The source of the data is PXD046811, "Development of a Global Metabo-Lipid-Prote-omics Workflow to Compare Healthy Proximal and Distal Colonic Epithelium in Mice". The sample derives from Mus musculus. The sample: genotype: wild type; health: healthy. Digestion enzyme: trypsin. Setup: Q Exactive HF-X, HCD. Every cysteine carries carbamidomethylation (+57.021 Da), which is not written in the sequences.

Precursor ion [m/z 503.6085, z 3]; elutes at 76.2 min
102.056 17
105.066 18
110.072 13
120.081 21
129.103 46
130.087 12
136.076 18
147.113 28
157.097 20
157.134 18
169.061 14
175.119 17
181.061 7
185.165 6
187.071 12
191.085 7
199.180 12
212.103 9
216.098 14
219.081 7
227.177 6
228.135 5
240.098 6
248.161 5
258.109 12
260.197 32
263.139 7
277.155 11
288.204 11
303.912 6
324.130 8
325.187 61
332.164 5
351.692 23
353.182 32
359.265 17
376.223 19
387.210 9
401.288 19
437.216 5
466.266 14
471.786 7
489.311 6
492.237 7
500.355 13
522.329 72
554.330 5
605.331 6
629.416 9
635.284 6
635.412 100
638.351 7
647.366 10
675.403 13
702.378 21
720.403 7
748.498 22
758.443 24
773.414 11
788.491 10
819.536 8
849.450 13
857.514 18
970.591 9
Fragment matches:
mz,ion
102.056,imm E
110.072,imm H
175.119,y1
216.098,b2
288.204,y2
401.288,y3
500.355,y4
554.330,y9++
635.284,b6-NH3
638.351,y11-H2O++
647.366,y11++
758.443,y6
857.514,y7
970.591,y8
Peptide: SQEGHLVEEVILR
Confidence: near certain, 99%
Modifications: none | Elemental formula: C65H109N19O22 | Calculated mass: 1507.7995 Da | Backbone bonds with an ion: 9 of 12 | Protein: Synaptopodin-2 (Synpo2, Q91YE8) | Position in protein: 167-179 | Protein's organism: Mus musculus | Precursor neutral mass: 1507.804 Da | Order not fixed by the main ion series: S1-Q2, E3-G4